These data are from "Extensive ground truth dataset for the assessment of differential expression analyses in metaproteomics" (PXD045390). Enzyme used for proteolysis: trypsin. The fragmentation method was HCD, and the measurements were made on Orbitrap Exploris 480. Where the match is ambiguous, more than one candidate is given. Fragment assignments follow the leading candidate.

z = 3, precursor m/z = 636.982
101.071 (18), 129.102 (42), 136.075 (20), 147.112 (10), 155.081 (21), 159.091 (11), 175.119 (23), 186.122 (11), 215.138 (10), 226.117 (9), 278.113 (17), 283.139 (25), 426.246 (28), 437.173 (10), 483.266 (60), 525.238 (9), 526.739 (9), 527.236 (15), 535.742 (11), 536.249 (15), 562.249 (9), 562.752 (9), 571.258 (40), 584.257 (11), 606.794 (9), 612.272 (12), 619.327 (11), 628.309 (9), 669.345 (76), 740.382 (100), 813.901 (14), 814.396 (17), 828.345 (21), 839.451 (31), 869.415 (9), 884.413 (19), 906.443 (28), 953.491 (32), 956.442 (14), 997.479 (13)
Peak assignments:
740.382  y7
669.345  y6
483.266  y5
953.491  y9
839.451  y8
906.443  y18^2
426.246  y4
283.139  b3
175.119  y1
828.345  b9
155.081  b2
101.071  imm Q
814.396  y16^2 isotope
527.236  b11-17^2
536.249  b11^2 isotope
813.901  y16^2
956.442  b10
612.272  b7
535.742  b11^2
159.091  imm W
437.173  b5-17
525.238  b6
526.739  b11-18^2
869.415  y17-17^2
Call: PGQGNASTDKNVAWGPGPR, secure, 99%
PTMs: none | Elemental formula: C81H125N27O27 | Calculated mass: 1907.9238 Da | Intensity explained: 71% | Backbone bonds with an ion: 13 of 18 | Measured neutral mass: 1907.924 Da | Order taken from the database: G4-A6, T8-D9, P16-P18